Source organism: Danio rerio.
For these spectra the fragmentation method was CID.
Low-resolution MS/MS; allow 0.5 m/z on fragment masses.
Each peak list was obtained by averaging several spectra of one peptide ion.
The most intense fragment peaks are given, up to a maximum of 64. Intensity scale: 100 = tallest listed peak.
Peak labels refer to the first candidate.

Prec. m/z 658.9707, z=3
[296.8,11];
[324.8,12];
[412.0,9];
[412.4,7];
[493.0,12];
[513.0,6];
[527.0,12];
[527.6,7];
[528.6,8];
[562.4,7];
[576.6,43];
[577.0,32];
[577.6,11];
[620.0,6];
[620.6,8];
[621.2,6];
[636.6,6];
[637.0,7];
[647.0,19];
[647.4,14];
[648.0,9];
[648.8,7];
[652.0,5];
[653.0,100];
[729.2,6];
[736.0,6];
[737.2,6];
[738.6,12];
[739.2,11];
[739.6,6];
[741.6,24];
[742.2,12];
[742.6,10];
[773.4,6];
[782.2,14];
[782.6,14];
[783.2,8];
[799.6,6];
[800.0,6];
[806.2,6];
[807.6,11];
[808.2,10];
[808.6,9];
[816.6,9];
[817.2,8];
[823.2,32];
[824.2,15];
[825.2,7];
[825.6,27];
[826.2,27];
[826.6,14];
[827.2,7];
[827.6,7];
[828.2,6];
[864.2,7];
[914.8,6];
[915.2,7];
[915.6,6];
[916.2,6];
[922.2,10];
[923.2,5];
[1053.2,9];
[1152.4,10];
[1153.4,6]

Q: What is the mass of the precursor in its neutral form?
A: The calculation (m/z − 1.00728) × 3 returns 1973.890 Da.

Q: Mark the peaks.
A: 493.0 y(4); 736.0 y(6) +NE; 823.2 y(7) +S; 922.2 y(8) +V; 636.6 y(11)(2+) +NHV; 738.6 y(13)(2+) +GF; 782.2 y(14)(2+) +S; 826.2 y(15)(2+) +S; 324.8 b(4); 412.0 b(5) +S; 817.2 b(9); 1053.2 b(11) +HV; 527.0 b(11)(2+); 1152.4 b(12) +V; 576.6 b(12)(2+); 741.6 b(15)(2+) +SNE; 807.6 b(16)(2+) +M; 864.2 b(17)(2+) +N; 914.8 b(18)(2+) +T; 806.2 y(7)-NH3; 653.0 p-H2O(3+); 824.2 y(7) isotope; 923.2 y(8) isotope; 1153.4 b(12) isotope

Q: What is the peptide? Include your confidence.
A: Q[-17.0265]GGVSSGFNHVVSNEMNTK
Assignment confidence: firm

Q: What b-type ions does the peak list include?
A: b4, b5, b9, b11, b12, b15, b16, b17 and b18.

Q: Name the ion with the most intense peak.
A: The peak at m/z 653.0 is assigned to p-H2O(3+), which represents the whole peptide after loss of water.

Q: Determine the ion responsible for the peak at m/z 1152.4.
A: The peak at m/z 1152.4 is the ion b(12), which here means the first 12 residues (QGGVSSGFNHVV), charge 1+.